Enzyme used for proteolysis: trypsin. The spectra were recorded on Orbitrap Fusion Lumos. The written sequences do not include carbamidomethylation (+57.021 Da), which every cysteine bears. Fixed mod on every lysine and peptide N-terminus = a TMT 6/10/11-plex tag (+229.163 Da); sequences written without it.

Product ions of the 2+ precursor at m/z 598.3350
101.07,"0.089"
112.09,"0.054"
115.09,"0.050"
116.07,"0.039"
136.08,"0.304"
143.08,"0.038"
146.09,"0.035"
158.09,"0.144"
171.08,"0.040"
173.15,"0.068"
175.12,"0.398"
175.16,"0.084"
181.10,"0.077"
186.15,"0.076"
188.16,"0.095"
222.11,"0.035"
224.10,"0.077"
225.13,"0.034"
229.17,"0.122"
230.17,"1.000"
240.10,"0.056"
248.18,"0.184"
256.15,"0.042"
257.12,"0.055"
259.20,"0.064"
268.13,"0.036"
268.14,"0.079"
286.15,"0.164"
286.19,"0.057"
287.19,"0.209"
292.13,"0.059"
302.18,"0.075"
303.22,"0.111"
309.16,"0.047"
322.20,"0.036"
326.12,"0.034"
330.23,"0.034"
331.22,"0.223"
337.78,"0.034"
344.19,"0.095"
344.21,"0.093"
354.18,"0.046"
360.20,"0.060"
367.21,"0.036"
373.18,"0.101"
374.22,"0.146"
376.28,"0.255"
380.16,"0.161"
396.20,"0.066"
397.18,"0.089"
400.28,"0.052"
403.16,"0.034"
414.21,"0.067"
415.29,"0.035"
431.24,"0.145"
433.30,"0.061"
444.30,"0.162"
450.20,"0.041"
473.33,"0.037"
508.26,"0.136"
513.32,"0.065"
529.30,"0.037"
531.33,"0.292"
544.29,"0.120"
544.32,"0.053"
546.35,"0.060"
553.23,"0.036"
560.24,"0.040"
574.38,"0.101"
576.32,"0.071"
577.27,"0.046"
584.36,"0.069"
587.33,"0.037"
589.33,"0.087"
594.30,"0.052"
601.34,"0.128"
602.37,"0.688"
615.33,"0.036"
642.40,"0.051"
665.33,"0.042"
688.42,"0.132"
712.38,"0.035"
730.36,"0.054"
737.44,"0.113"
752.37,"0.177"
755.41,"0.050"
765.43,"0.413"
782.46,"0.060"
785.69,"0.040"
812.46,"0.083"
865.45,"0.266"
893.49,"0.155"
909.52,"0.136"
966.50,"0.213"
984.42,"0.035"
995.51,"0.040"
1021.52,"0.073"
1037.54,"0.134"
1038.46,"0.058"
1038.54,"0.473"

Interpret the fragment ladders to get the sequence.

Precursor neutral mass is 1194.655 Da (m/z 598.3350, charge state 2+).

Here is the y series, read from the C-terminus and starting from water plus a proton (19.018):
y1 175.12: +156.10 = R
y3 431.24: +256.12 = a mass that would fit Q + Q
y4 594.30: +163.06 = Y
y5 665.33: +71.03 = A
y6 752.37: +87.04 = S
y7 865.45: +113.08 = L/I
From the last y ion to the whole peptide (MH+): 330.21 = T with the terminal +229.16

From the N-terminus, the b series, with one proton (1.007) as its origin:
b1 331.22: +330.21 = T with the terminal +229.16
b2 444.30: +113.08 = L/I
b3 531.33: +87.03 = S
b4 602.37: +71.04 = A
b5 765.43: +163.06 = Y
b6 893.49: +128.06 = Q
(MH+ - H2O) less the final b ion: 284.16 = a gap that fits Q + R (order open)

The complement of y 175.12 lies 128.06 from b 893.49: Q

Record: peptide TLSAYQQR, matched; mass 1194.656 Da, calculated. The mass differences alone cannot distinguish L from I.

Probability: 0.99
Interpreted peaks:
- y1 +R, 175.12
- y3 +QQ, 431.24
- y4 +Y, 594.30
- y5 +A, 665.33
- y6 +S, 752.37
- y7 +L, 865.45
- b1 +T, 331.22
- b2 +L, 444.30
- b3 +S, 531.33
- b4 +A, 602.37
- b5 +Y, 765.43
- b6 +Q, 893.49
- y1-NH3, 158.09
- y2-NH3, 286.15
- y3-NH3, 414.21
- y4-NH3, 577.27
- b3-H2O, 513.32
- b4-H2O, 584.36
- a1, 303.22
- a4, 574.38
- a5, 737.44
- prec-H2O(2+), 589.33
- internal-SAYQ, 450.20
- Q immonium, 101.07
- R-NH3 immonium, 112.09
- Y immonium, 136.08
- intact tag, 230.17